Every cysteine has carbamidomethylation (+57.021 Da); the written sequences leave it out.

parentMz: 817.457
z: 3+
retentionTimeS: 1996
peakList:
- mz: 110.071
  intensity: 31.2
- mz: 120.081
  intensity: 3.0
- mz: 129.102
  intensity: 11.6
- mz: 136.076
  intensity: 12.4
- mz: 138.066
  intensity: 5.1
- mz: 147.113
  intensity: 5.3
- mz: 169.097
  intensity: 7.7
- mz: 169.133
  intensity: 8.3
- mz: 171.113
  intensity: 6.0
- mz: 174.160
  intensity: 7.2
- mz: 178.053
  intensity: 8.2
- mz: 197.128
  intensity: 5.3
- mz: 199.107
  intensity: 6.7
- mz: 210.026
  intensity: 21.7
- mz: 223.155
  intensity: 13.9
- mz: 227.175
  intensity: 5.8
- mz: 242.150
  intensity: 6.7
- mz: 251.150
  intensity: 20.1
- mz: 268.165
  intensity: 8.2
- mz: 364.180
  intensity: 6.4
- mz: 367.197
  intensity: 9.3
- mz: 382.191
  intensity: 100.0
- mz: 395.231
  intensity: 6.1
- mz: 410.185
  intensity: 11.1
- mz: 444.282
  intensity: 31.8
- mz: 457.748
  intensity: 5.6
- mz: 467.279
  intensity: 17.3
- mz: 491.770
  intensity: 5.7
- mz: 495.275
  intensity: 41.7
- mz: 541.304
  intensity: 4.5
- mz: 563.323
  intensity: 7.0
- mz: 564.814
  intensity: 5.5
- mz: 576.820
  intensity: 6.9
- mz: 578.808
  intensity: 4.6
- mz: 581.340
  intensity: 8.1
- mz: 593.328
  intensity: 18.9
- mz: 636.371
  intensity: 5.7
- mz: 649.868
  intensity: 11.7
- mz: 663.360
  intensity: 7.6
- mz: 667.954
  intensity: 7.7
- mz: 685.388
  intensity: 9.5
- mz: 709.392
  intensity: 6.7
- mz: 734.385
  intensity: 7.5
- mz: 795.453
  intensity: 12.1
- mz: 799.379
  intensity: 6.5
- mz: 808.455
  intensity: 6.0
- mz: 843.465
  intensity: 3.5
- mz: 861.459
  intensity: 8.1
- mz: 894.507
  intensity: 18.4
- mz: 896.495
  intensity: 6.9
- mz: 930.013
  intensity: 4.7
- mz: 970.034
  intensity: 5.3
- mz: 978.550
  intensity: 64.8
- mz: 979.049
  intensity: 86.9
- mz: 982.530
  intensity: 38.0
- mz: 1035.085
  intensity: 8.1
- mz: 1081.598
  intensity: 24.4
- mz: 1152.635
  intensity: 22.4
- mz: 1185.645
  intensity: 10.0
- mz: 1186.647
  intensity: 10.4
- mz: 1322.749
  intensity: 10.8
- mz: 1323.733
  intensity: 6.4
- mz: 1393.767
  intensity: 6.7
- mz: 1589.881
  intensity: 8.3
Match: LMHLPAPTPVAGLAVSSVQHPSLK (confident, 99%)
Modified residues: none
Theoretical neutral mass: 2449.3515 Da
Bonds covered: 16 of 23
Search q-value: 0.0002
From protein: Alveolin domain containing intermediate filament IMC14 (BN1205_073840, V4YVB5)
Peak labels: 110.07 is imm. H; 129.10 is y1-18; 147.11 is y1; 169.10 is internal PA; 169.13 is internal PV-28; 171.11 is internal VA; 197.13 is internal PV; 199.11 is internal PT; 223.16 is internal HL-28; 242.15 is internal AGL; 251.15 is internal HL; 268.17 is internal PVA; 364.18 is b3-18; 367.20 is internal PAPT; 382.19 is b3; 395.23 is internal PTPV; 444.28 is y4; 467.28 is a4; 491.77 is y9(2+); 495.28 is b4; 541.30 is y10(2+); 563.32 is y5-18; 564.81 is b11(2+); 576.82 is y11(2+); 581.34 is y5; 593.33 is b12(2+); 649.87 is b13(2+); 663.36 is b6; 685.39 is b14(2+); 709.39 is y6; 795.45 is y16(2+); 808.46 is y7; 843.47 is b8-18; 861.46 is b8; 894.51 is y18(2+); 930.01 is y19(2+); 970.03 is y20-17(2+); 978.55 is y20(2+); 979.05 is y20(2+)+i; 982.53 is y9; 1035.09 is y21(2+); 1081.60 is y10; 1152.64 is y11; 1185.65 is b12; 1186.65 is b12+i; 1322.75 is y13; 1393.77 is y14; 1589.88 is y16

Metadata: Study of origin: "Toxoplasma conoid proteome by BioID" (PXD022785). Biological source: Toxoplasma gondii RH. The study sought to identify conoid-associated proteins in Toxoplasma gondii tachyzoites by proximity biotinylation (BioID). Three apical bait proteins (SAS6L, RNG2, MORN3) were fused to the biotin ligase BirA*, and streptavidin-enriched proteins were compared with those from the untagged parental line by label-free spectral counting. The sample: strain: RH Δku80 TATi; material: tachyzoites; treatment: biotin; dose: 150 µM; time: 24 h; medium: ED1 medium in human foreskin fibroblasts; extract: streptavidin pulldown. Protein cleavage by trypsin. Mass spectrometer used: Q Exactive.